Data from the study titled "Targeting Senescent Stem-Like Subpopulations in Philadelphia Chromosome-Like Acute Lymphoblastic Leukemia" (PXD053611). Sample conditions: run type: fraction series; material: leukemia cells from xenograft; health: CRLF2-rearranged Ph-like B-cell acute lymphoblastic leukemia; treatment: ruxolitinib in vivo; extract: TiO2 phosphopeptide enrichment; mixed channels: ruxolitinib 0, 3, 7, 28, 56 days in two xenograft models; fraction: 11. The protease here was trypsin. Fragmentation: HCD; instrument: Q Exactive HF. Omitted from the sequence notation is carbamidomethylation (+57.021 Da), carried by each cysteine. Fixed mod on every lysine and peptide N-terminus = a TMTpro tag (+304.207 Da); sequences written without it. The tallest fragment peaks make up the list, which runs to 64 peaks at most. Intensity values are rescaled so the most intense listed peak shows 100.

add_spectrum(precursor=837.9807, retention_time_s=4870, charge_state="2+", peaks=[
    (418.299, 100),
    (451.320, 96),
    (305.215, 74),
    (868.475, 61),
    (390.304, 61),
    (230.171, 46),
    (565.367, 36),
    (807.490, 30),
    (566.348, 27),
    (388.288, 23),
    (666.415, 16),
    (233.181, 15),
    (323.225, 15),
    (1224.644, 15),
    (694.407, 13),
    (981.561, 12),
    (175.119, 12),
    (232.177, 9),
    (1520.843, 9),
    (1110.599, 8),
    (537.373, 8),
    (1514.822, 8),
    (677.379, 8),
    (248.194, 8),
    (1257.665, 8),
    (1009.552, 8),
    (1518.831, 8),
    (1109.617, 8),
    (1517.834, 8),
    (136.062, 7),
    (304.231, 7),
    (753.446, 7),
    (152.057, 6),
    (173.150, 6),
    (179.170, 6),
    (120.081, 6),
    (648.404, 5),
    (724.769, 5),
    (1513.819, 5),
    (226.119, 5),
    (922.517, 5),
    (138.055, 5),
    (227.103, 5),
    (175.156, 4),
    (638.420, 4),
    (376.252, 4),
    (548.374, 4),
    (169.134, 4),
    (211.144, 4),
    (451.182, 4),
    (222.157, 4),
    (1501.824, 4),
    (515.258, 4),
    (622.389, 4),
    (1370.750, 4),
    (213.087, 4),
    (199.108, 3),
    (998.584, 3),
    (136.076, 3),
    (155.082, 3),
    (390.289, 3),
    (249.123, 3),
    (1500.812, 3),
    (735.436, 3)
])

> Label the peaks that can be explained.
418.299 (b1) | 451.320 (y1) | 305.215 (whole tag) | 868.475 (b5) | 390.304 (a1) | 565.367 (b2) | 807.490 (y4) | 566.348 (y2) | 666.415 (b3) | 1224.644 (b8) | 694.407 (y3) | 981.561 (b6) | 1110.599 (y7) | 537.373 (a2) | 677.379 (y3-NH3) | 1257.665 (y8) | 1009.552 (y6) | 1109.617 (b7) | 753.446 (b4) | 120.081 (imm F) | 648.404 (b3-H2O) | 922.517 (y5) | 638.420 (a3) | 451.182 (int. FTSD) | 249.123 (int. FT) | 735.436 (b4-H2O)

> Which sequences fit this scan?
1) LFTSDLQDK, probability 99%

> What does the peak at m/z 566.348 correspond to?
The ion y2 accounts for m/z 566.348: the last 2 residues (DK), charge 1+.

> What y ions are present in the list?
y1, y2, y3, y4, y5, y6, y7 and y8.

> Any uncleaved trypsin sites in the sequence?
None were missed.

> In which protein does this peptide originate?
Nucleoporin Nup37 (Nup37, Q9CWU9), residues 106 to 114.